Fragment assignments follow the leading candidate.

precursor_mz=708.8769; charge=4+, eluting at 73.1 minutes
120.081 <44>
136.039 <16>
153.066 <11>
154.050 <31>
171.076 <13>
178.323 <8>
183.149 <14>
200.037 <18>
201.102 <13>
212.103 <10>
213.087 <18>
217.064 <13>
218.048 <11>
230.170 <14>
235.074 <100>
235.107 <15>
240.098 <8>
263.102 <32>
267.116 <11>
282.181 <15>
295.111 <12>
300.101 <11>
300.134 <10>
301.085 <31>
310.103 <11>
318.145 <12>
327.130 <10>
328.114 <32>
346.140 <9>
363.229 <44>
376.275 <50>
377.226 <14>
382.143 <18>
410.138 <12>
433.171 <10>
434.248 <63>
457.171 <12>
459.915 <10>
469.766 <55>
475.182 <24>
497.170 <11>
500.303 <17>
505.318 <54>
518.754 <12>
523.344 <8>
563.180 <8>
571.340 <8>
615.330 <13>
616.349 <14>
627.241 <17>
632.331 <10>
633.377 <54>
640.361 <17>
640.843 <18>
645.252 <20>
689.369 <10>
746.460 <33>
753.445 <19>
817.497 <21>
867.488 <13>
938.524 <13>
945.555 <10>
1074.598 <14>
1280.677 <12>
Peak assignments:
230.17: intact tag
282.18: internal PIA
327.13: internal NDP
376.28: y(1)
500.30: b(3)
505.32: y(2)
571.34: b(4)
616.35: y(3)-NH3
633.38: y(3)
640.36: b(5)-H3PO4
746.46: y(4)
753.45: b(6)-H3PO4
817.50: y(5)
867.49: b(7)-H3PO4
938.52: b(8)-H3PO4
945.56: y(6)
1074.60: y(7)
1280.68: b(11)-H3PO4
Peptide: (+229.16)-AAQAS(+79.97)LNALNDPIAVEQALQEK(+229.16)
Conf.: 99%
Molecular formula: C114[13C]8H205N30[15N]2O42P | Protein match: Utrophin (Utrn, E9Q6R7) | Organism: Mus musculus | Neutral mass: 2831.478 Da | Order taken from the database: A1-Q3, S5-V15

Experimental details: The sample under study is from Mus musculus. The sample: strain: C57BL/6J; material: quadriceps muscle; extract: TiO2 phosphopeptide enrichment (acetyl-lysine flow-through); sex: female; mixed groups: young, aged, aged + Corylin, pooled reference. Proteolytic enzyme: trypsin. Mass spectrometer: Orbitrap Fusion Lumos.